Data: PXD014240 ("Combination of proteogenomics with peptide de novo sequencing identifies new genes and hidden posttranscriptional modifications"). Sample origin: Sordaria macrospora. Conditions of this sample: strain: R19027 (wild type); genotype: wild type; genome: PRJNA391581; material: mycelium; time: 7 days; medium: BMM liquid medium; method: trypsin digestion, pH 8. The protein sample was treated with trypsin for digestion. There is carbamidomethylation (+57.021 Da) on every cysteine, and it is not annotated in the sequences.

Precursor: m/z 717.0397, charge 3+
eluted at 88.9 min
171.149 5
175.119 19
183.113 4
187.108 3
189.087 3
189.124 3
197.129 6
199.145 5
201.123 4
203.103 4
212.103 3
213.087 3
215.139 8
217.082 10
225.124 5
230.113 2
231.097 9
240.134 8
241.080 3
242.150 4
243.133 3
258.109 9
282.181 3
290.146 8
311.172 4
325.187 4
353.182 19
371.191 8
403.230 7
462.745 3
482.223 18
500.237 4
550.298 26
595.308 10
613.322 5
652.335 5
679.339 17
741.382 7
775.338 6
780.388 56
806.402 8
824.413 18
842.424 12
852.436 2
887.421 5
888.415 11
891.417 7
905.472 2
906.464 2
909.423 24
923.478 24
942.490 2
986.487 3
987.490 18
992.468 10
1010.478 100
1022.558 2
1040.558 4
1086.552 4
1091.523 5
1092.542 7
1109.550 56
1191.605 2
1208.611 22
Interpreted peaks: 171.149 [internal VV-28], 175.119 [y1], 183.113 [internal TV-18], 199.145 [internal VV], 201.123 [internal TV], 203.103 [internal TE-28], 212.103 [internal GAT-18], 213.087 [internal TE-18], 215.139 [a2], 225.124 [b2-18], 230.113 [internal GAT], 231.097 [internal TE], 242.150 [internal LQ], 243.133 [b2], 258.109 [internal QE], 290.146 [y2], 353.182 [b3-18], 371.191 [b3], 403.230 [y3], 482.223 [b4-18], 500.237 [b4], 550.298 [y4], 595.308 [b5-18], 613.322 [b5], 652.335 [b6-18], 679.339 [y5], 741.382 [b7], 780.388 [y6], 824.413 [b8-18], 842.424 [b8], 891.417 [y7-18], 909.423 [y7], 923.478 [b9-18], 992.468 [y8-18], 1010.478 [y8], 1022.558 [b10-18], 1040.558 [b10], 1109.550 [y9], 1208.611 [y10]
Sequence: ELQELGATVVVTETEFLDR (99%)
Mods: none; Formula: C94H153N23O34; Precursor mass error: +1.0 ppm; Explained intensity: 81%; Backbone bonds with an ion: 16 of 18; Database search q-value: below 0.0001; From protein: enoyl-[acyl-carrier-protein] reductase (SMACR_01336, A0A8S8ZWC3); Protein positions: 276-294; Organism: Sordaria macrospora